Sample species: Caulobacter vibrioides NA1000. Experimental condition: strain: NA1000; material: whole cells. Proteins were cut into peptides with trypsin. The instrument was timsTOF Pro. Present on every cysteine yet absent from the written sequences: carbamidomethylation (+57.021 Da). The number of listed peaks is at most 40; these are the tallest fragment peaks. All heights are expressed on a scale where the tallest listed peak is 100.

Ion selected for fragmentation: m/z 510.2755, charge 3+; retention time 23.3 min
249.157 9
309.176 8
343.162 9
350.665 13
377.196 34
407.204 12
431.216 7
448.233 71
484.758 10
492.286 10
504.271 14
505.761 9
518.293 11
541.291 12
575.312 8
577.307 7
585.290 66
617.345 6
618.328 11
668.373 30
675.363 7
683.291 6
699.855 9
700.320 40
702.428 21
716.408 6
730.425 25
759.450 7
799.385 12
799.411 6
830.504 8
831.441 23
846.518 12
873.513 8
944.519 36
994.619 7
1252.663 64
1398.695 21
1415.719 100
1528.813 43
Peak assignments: y(3) +MAR 377.196; y(4) +A 448.233; y(5) +H 585.290; y(6) +D 700.320; y(6)++ 350.665; y(7) +V 799.385; y(11) 1252.663; y(12) +Y 1415.719; b(5) 617.345; b(5)++ 309.176; b(6) +I 730.425; b(8) +VD 944.519; b(9)++ +H 541.291; y(6)-NH3 683.291; y(11)-NH3++ 618.328; y(12)-NH3 1398.695; y(12)-NH3++ 699.855; a(2) 249.157; a(6) 702.428; parent-H2O+++ 504.271; parent 1528.813; internal YSR 407.204
ID: LYSRPIVDHAMAR
How sure: secure, 99%
Mods: none
Formula: C67H109N21O18S
Calculated mass: 1527.7980 Da
Error: +4.3 ppm
Intensity explained: 77%
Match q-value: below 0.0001
Source protein: Deoxyribodipyrimidine photo-lyase (CCNA_01495, A0A0H3C7H5)
Protein positions: 461-473
Neutral mass: 1527.805 Da